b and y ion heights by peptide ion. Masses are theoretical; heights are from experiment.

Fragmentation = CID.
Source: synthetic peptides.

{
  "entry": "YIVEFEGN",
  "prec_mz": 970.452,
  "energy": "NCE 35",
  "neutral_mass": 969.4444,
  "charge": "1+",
  "Mz": [838.398, 807.388, 781.377, 694.304, 652.334, 595.236, 505.266, 466.193, 376.223, 277.155],
  "I": [79, 3, 100, 38, 42, 20, 21, 18, 6, 3],
  "ann": ["b7", "y7", "b6", "y6", "b5", "y5", "b4", "y4", "b3", "b2"]
}

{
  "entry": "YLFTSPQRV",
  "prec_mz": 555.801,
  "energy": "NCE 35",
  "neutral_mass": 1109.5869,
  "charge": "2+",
  "Mz": [947.531, 837.414, 834.447, 687.378, 612.303, 586.331, 525.271, 499.299, 497.261, 474.269, 424.223, 417.727, 402.246, 277.155, 274.187, 250.153],
  "I": [2, 2, 100, 49, 18, 39, 20, 63, 26, 1, 20, 17, 2, 46, 4, 4],
  "ann": ["y8", "b7", "y7", "y6", "b5", "y5", "b4", "y4", "b8^2+", "y8^2+", "b3", "y7^2+", "y3", "b2", "y2", "y4^2+"]
}

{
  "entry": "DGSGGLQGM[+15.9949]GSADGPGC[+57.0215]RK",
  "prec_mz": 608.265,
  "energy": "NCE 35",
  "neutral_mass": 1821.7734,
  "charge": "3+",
  "Mz": [1149.448, 825.870, 782.354, 753.843, 725.332, 674.340, 668.790, 615.273, 576.250, 502.733, 487.215, 430.706, 395.187, 374.131, 337.674, 317.109, 260.088, 232.126],
  "I": [2, 20, 100, 48, 16, 14, 73, 1, 6, 10, 6, 2, 2, 2, 19, 2, 3, 1],
  "ann": ["b13", "y17^2+", "y16^2+", "y15^2+", "y14^2+", "y6", "y13^2+", "b7", "y11^2+", "y10^2+", "b6", "y8^2+", "y7^2+", "b5", "y6^2+", "b4", "b3", "y3^2+"]
}

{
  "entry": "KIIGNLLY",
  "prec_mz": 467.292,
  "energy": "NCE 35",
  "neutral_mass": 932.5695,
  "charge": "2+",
  "Mz": [752.503, 692.398, 639.419, 579.314, 526.335, 522.292, 408.249, 376.755, 355.270, 320.213, 295.165, 242.186, 182.081],
  "I": [100, 10, 22, 16, 8, 2, 8, 20, 12, 3, 8, 4, 50],
  "ann": ["b7", "y6", "b6", "y5", "b5", "y4", "y3", "b7^2+", "b3", "b6^2+", "y2", "b2", "y1"]
}

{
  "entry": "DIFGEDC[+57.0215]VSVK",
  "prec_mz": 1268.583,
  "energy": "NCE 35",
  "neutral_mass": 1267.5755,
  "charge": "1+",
  "Mz": [1153.556, 1122.477, 1040.472, 1023.409, 936.377, 893.403, 837.308, 836.382, 707.339, 677.278, 592.312, 562.251, 433.208, 432.282, 376.187],
  "I": [100, 10, 49, 16, 24, 29, 17, 5, 30, 12, 62, 13, 2, 6, 1],
  "ann": ["y10", "b10", "y9", "b9", "b8", "y8", "b7", "y7", "y6", "b6", "y5", "b5", "b4", "y4", "b3"]
}